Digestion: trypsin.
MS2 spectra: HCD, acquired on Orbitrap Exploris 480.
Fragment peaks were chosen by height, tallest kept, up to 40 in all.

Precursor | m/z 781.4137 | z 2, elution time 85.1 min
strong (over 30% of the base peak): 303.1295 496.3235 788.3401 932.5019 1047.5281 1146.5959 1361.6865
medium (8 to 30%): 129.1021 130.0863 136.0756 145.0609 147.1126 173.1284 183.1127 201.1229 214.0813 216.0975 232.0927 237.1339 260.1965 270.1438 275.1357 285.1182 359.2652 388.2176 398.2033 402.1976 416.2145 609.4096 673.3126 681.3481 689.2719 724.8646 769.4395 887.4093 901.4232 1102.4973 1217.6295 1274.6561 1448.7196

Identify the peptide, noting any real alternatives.
1. LSSGAVDYC(cam)LHVLK: 0.90

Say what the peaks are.
ion	m/z
y1-H2O	129.10
y1-NH3	130.09
Y immonium	136.08
int. SG	145.06
y1	147.11
a2	173.13
b2-H2O	183.11
b2	201.12
int. SSG-H2O	214.08
int. SGA	216.10
int. SSG	232.09
int. HV	237.13
y2	260.20
b3-H2O	270.14
int. SSGA	303.13
y3	359.27
a5	388.22
b5-H2O	398.20
b5	416.21
y4	496.32
y5	609.41
y12^2	681.35
y13^2	724.86
y6	769.44
y7	932.50
y8	1047.53
y9	1146.60
y10	1217.63
y11	1274.66
y12	1361.69
y13	1448.72

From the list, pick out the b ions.
b2 and b5.

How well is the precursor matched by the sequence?
Taking 781.4058 as the calculated m/z, the error equals +10.1 ppm.

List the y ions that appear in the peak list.
y1, y2, y3, y4, y5, y6, y7, y8, y9, y10, y11, y12 and y13.